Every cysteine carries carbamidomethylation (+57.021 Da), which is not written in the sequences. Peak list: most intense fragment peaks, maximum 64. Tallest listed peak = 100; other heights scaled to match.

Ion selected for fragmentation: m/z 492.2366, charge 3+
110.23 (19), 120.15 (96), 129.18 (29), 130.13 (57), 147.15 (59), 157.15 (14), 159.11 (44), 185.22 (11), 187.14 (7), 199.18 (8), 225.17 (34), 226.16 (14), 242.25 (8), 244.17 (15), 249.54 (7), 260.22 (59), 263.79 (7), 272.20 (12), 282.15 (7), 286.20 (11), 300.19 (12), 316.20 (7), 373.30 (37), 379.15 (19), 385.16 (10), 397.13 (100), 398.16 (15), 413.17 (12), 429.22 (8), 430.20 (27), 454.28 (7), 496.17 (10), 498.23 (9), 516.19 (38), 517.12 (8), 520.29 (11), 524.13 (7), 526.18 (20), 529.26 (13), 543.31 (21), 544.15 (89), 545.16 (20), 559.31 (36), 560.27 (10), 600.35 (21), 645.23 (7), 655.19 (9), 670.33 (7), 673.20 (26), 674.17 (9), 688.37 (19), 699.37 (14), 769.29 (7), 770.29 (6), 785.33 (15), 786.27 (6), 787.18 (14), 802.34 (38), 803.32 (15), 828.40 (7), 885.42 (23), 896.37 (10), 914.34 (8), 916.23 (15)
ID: HSGDFENEWLLK
Certainty: confident
Modified residues: none | Elemental formula: C67H95N17O21 | Precursor error: -0.6 ppm | Bonds covered: 10 of 11 | Taxon: Drosophila melanogaster | Measured neutral mass: 1473.688 Da
Identified fragments:
397.13  b4
120.15  immonium F
544.15  b5
260.22  y2
147.15  y1
159.11  immonium W
802.34  y6
516.19  a5
373.30  y3
559.31  y4
225.17  b2
673.20  b6
545.16  b5 13C
526.18  b5-H2O
379.15  b4-H2O
688.37  y5
916.23  b8
803.32  y6 13C
398.16  b4 13C
787.18  b7
560.27  y4 13C
385.16  b7-H2O^2
674.17  b6 13C
655.19  b6-H2O
199.18  b4^2
282.15  b3
670.33  y5-H2O
187.14  y3^2
769.29  b7-H2O

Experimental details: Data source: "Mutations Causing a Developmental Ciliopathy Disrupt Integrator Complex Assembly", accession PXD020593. The study covers Drosophila melanogaster and Homo sapiens. Experimental condition: strain: S2. Proteins were proteolysed with trypsin. Recorded on Orbitrap Fusion. Fragment masses are of low resolution, good to about 0.5 m/z.